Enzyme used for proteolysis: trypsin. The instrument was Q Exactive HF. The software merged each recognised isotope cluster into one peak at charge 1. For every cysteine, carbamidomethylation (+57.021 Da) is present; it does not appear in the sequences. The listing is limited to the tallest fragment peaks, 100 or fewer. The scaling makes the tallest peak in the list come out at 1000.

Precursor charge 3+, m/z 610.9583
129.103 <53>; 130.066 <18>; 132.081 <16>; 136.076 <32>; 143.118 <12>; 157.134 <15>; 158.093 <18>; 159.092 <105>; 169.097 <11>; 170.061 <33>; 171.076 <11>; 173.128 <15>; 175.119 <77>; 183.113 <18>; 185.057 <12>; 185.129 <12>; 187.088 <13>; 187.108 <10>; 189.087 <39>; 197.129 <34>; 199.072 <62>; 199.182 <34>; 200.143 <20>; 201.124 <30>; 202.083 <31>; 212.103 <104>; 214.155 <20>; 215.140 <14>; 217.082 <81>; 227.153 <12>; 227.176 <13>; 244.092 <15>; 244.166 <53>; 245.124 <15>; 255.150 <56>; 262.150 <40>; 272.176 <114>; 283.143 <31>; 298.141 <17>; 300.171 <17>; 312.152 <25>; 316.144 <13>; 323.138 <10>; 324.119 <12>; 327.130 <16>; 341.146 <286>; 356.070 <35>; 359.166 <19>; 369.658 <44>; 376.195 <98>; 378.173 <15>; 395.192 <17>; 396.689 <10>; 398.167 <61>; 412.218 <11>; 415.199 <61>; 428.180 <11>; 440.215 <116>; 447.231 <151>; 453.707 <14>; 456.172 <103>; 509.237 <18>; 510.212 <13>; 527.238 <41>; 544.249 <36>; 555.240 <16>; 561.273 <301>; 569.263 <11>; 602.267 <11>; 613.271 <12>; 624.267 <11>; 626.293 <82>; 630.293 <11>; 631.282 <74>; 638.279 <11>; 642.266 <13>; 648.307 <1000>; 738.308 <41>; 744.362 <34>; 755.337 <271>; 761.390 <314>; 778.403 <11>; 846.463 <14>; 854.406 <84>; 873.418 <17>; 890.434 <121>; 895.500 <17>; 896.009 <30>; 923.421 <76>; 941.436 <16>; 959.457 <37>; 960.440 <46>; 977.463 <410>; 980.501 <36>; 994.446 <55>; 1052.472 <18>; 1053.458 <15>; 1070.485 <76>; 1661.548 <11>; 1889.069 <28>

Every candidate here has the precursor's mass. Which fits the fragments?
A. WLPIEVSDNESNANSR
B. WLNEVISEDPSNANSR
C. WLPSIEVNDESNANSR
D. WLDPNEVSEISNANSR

Option: D; peptide: WLDPNEVSEISNANSR.

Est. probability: 0.99
Fragment annotation: [(175.12, "y1"), (262.15, "y2"), (376.20, "y3"), (447.23, "y4"), (561.27, "y5"), (648.31, "y6"), (761.39, "y7"), (890.43, "y8"), (977.46, "y9"), (300.17, "b2"), (415.20, "b3"), (626.29, "b5"), (755.34, "b6"), (854.41, "b7"), (941.44, "b8"), (1070.49, "b9"), (158.09, "y1-NH3"), (245.12, "y2-NH3"), (359.17, "y3-NH3"), (544.25, "y5-NH3"), (630.29, "y6-H2O"), (631.28, "y6-NH3"), (316.14, "y6-NH3++"), (744.36, "y7-NH3"), (959.46, "y9-H2O"), (960.44, "y9-NH3"), (738.31, "b6-NH3"), (923.42, "b8-H2O"), (1052.47, "b9-H2O"), (1053.46, "b9-NH3"), (272.18, "a2"), (169.10, "internal VS-H2O"), (173.13, "internal IS-CO"), (183.11, "internal IS-H2O"), (187.11, "internal VS"), (189.09, "internal SE-CO"), (199.07, "internal SE-H2O"), (201.12, "internal IS"), (202.08, "internal SN"), (212.10, "internal PN"), (217.08, "internal SE"), (244.09, "internal NE"), (323.14, "internal PNE-H2O"), (327.13, "internal DPN"), (341.15, "internal PNE"), (440.22, "internal LDPN"), (456.17, "internal DPNE"), (159.09, "imm(W)")]